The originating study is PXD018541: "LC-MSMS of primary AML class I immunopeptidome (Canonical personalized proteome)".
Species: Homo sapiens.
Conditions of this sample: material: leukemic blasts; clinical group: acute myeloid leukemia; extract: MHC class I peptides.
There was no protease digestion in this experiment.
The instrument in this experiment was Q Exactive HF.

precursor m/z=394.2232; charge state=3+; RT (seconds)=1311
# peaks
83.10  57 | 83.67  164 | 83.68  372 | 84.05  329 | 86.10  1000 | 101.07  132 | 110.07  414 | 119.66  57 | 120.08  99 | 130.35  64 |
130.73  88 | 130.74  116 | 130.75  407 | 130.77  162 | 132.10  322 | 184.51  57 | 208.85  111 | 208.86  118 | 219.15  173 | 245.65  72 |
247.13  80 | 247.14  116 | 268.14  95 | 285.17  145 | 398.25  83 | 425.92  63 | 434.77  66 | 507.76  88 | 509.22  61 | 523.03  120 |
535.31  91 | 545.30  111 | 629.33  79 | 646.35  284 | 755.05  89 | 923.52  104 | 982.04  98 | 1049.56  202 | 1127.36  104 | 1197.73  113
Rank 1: QRIHTREQL
How sure: 99%
Could also be: none found
Mods: none | Chemical formula: C49H85N19O15 | Theoretical neutral mass: 1179.6473 Da | Precursor mass error: +0.4 ppm | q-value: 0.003 | From protein: Zinc finger protein 549 (ZNF549, Q6P9A3) | Protein positions: 520-528
Interpreted peaks: 84.05 [Imm-E-H2O], 86.10 [Imm-L/I], 101.07 [a1+], 110.07 [Imm-H], 132.10 [y1+], 268.14 [b2-NH3+], 285.17 [b2+], 398.25 [b3+], 535.31 [b4+], 545.30 [y4+], 629.33 [y5-NH3+], 646.35 [y5+], 1049.56 [b8+]